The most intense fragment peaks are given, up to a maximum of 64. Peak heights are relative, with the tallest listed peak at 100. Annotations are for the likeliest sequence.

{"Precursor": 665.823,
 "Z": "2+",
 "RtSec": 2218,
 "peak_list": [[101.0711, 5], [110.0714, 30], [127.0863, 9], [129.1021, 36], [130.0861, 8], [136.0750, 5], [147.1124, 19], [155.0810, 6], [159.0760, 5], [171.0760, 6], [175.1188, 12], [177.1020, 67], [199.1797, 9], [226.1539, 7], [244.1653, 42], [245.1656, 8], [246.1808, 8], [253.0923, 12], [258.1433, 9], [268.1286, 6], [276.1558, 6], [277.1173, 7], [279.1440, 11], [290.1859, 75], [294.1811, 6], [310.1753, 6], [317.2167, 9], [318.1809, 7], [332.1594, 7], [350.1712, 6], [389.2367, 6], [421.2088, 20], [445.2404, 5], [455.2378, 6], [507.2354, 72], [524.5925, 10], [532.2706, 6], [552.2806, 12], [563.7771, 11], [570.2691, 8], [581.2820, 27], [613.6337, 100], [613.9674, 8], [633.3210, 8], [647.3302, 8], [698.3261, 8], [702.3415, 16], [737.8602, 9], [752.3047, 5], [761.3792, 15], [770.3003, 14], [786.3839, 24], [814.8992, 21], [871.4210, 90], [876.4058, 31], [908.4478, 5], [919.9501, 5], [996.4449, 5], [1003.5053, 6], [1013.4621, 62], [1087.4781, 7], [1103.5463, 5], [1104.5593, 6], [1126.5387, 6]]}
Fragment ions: 147.11 y1+ | 244.17 y2+ | 445.24 y4+ | 532.27 y5+ | 633.32 y6+ | 761.38 y7+ | 876.41 y8+ | 1013.46 y9+ | 507.24 y9++ | 1126.54 y10+ | 563.78 y10++ | 318.18 b2+ | 455.24 b3+ | 570.27 b4+ | 698.33 b5+ | 1087.48 b9+ | 129.10 y1-H2O+ | 130.09 y1-NH3+ | 226.15 y2-H2O+ | 996.44 y9-NH3+ | 177.10 a1+ | 290.19 a2+ | 253.09 int(HD) | 101.07 immonium Q | 110.07 immonium H
Candidates, best first:
  (+57.02)-FIHDQTSSNPK [80%]
  something else [20%]

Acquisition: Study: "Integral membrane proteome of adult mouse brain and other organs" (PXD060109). Origin (species): Mus musculus. The sample: genotype: wild type; material: bladder; extract: integral membrane fraction (carbonate-extracted); time: adult. The protein sample was treated with trypsin for digestion.